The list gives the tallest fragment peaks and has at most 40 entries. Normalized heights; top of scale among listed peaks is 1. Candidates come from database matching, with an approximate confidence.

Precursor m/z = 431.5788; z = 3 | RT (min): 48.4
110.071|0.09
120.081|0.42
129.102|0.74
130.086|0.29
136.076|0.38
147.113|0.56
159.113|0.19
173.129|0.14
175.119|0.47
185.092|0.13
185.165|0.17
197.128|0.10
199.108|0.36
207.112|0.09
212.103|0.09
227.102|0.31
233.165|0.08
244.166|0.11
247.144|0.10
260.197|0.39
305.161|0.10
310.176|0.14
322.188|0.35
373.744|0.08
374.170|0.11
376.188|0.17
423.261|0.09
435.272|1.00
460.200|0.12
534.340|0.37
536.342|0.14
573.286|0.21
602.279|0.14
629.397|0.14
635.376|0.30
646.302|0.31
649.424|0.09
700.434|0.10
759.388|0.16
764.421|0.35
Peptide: SVKDTDLVIFR
Match probability: 99%
Mods: none | Elemental formula: C58H97N15O18 | Mass error: +0.7 ppm | Cleavages seen: 5 of 10 | Residues the ladder does not order: S1-D6
Annotation:
mz,ion
120.08,Imm-F
159.11,a2
175.12,y1
305.16,y2-NH3
322.19,y2
435.27,y3
460.20,int. KDTD
534.34,y4
646.30,b6
759.39,b7

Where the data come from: Source organism: Maribacter sp. MAR_2009_72. The sample: strain: MAR_2009_72 (DSM 29384); material: cells; medium: HaHa_100V with 0.3 g/L casamino acids; treatment: galactose; dose: 2 g/L; time: harvest at OD600 0.25. Enzymatic digestion was performed using trypsin. Spectra were acquired by HCD fragmentation; the instrument was Q Exactive HF.